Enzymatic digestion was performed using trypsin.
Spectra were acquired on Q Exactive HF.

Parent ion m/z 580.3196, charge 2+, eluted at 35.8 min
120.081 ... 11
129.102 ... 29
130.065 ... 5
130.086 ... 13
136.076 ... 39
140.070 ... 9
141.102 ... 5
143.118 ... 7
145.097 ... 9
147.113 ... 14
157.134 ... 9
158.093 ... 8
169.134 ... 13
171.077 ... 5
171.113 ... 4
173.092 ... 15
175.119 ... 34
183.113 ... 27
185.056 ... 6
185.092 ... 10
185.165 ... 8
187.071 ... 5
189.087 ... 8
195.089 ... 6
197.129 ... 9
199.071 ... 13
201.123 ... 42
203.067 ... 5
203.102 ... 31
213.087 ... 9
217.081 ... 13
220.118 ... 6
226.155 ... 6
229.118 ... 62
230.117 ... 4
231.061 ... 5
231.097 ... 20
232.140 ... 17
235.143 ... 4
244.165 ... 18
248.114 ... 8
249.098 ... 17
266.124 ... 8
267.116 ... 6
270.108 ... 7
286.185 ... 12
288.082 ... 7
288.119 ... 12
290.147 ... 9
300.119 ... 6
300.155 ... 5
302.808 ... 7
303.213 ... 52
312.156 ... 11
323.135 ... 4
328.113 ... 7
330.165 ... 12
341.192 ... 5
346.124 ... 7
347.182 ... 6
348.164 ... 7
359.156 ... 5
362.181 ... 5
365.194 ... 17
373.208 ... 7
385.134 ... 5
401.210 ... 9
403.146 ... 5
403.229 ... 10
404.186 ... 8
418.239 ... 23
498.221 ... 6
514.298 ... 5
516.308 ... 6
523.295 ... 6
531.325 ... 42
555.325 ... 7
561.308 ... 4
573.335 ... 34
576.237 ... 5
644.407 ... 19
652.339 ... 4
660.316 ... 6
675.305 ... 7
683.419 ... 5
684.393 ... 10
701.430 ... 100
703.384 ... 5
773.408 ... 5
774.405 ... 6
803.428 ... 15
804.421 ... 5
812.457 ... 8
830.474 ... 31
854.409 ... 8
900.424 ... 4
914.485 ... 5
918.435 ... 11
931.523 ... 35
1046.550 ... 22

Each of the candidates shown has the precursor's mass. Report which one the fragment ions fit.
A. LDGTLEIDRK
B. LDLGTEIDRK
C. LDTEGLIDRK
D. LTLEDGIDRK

(C)
Match counts for b and y ions: 7 for A, 7 for B, 11 for C and 6 for D.

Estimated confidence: 99%
Fragment assignments: y1-H2O 129.102 | y1-NH3 130.086 | GL-CO internal 143.118 | y1 147.113 | GL internal 171.113 | EG internal 187.071 | DT-CO internal 189.087 | DT-H2O internal 199.071 | a2 201.123 | TE-CO internal 203.102 | TE-H2O internal 213.087 | DT internal 217.081 | b2 229.118 | TE internal 231.097 | TEG-H2O internal 270.108 | y2-NH3 286.185 | TEG internal 288.119 | EGL internal 300.155 | y2 303.213 | b3-H2O 312.156 | DTE-H2O internal 328.113 | b3 330.165 | DTE internal 346.124 | y3-NH3 401.210 | DTEG internal 403.146 | y3 418.239 | b5-H2O 498.221 | y4-NH3 514.298 | y4 531.325 | y5 644.407 | y6-H2O 683.419 | y6 701.430 | y7-H2O 812.457 | y7 830.474 | y8-NH3 914.485 | y8 931.523 | y9 1046.550